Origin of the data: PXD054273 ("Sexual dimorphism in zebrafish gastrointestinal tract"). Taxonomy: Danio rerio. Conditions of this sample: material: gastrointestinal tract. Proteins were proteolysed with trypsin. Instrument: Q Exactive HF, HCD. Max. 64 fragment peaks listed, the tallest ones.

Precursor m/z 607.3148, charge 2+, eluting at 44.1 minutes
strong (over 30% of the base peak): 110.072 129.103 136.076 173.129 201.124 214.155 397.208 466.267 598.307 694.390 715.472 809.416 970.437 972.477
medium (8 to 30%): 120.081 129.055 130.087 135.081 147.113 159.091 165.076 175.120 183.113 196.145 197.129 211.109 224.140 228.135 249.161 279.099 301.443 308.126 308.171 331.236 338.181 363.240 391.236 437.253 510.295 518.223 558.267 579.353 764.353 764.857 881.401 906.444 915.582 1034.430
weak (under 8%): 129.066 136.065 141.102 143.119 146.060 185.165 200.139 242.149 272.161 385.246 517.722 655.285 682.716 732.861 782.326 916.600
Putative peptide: QLYDSGLVYR
Est. probability: 99%
Molecular formula: C55H84N14O17
Mass error: +1.0 ppm
Intensity explained: 26%
Cleavages seen: 6 of 9
Species: Danio rerio
Marked peaks: y1 at 175.120 | y2 at 338.181 | y3 at 437.253 | y6 at 694.390 | y7 at 809.416 | y8 at 972.477 | b2 at 242.149 | b2-H2O at 224.140 | a2 at 214.155 | precursor-H2O^2+ at 598.307 | Imm-Y at 136.076